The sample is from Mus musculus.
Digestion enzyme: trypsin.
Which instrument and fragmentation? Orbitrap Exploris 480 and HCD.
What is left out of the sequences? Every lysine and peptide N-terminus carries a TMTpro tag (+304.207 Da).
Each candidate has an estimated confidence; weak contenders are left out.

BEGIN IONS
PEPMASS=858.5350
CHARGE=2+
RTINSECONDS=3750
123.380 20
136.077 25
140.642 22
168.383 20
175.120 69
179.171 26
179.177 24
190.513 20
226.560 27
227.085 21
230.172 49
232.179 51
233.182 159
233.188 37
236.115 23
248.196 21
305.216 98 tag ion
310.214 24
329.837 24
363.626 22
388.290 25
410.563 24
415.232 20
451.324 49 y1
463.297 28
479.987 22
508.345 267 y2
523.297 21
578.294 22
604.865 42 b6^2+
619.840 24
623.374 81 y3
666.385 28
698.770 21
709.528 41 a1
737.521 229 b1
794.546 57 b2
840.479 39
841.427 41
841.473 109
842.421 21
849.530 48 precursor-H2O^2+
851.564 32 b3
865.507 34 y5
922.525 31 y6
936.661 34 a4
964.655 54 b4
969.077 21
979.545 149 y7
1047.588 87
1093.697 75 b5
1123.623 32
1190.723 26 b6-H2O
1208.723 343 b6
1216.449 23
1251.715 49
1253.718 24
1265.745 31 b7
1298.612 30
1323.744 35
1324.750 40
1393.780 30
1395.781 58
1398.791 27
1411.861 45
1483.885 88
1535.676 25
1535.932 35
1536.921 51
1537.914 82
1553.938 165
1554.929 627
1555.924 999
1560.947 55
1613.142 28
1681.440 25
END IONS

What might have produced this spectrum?
KGGLEDGK - 99%

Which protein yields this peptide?
Disks large-associated protein 4 (Dlgap4, B1AZP2), residues 171 to 178.

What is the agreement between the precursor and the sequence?
From the calculated m/z, 858.5272, an error of +9.0 ppm follows.